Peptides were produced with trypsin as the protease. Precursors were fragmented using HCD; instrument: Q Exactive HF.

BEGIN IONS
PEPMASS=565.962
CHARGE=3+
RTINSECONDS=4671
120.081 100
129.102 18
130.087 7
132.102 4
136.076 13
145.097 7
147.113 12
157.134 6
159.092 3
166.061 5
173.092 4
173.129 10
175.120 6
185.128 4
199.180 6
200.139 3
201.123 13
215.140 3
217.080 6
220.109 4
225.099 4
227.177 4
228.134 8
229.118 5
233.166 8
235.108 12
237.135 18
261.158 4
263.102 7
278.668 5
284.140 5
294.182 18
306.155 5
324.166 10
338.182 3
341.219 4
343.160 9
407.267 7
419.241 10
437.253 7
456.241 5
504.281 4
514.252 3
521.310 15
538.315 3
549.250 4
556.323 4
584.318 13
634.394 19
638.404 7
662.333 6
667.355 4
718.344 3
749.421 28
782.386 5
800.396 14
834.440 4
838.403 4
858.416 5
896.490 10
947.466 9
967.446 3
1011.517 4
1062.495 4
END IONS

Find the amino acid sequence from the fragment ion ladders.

The neutral mass calculated from the precursor m/z 565.962 and charge 3+ is 1694.864 Da.

The y ions, taken from the C-terminus, build up from water plus a proton (19.018):
y1 147.113: +128.095 = K
y2 294.182: +147.069 = F
y3 407.267: +113.085 = L/I
y4 521.310: +114.043 = N
y5 634.394: +113.084 = L/I
y6 749.421: +115.027 = D
y7 896.490: +147.069 = F
y8 1011.517: +115.027 = D
From the last y ion up to MH+: 684.35 = a gap, left open

The b ions, taken from the N-terminus, build up from a proton (1.007):
b2 237.135: +236.128 = a gap (could be H + V, in either order)
b3 324.166: +87.031 = S
b4 437.253: +113.087 = L/I
b5 584.318: +147.065 = F
b7 800.396: +216.078 = a gap (could be C + L/I, or D + T, or E + S, in either order)
b8 947.466: +147.070 = F
b9 1062.495: +115.029 = D

From b 584.318, y 1011.517 and the neutral mass: 101.04 = T

Together the steps give [236.128 Da]SLFTDFDLNLFK, with each open stretch written as its mass. Any L could be I.

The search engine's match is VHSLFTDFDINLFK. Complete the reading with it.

- VH: calculated 236.127, observed 236.128
The peptide's calculated mass is 1694.867 Da.

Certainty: 99%
Fragment annotation: 120.081 F immonium, 129.102 y1-H2O, 130.087 y1-NH3, 147.113 y1, 173.129 SL-CO internal, 200.139 IN-CO internal, 201.123 SL internal, 225.099 HS internal, 228.134 IN internal, 229.118 DI internal, 235.108 DF-CO internal, 237.135 b2, 261.158 y4 2+, 263.102 DF internal, 294.182 y2, 306.155 b3-H2O, 324.166 b3, 338.182 HSL internal, 341.219 INL internal, 343.160 DIN internal, 407.267 y3, 419.241 b4-H2O, 437.253 b4, 504.281 y4-NH3, 521.310 y4, 556.323 a5, 584.318 b5, 634.394 y5, 667.355 b6-H2O, 749.421 y6, 782.386 b7-H2O, 800.396 b7, 896.490 y7, 947.466 b8, 1011.517 y8, 1062.495 b9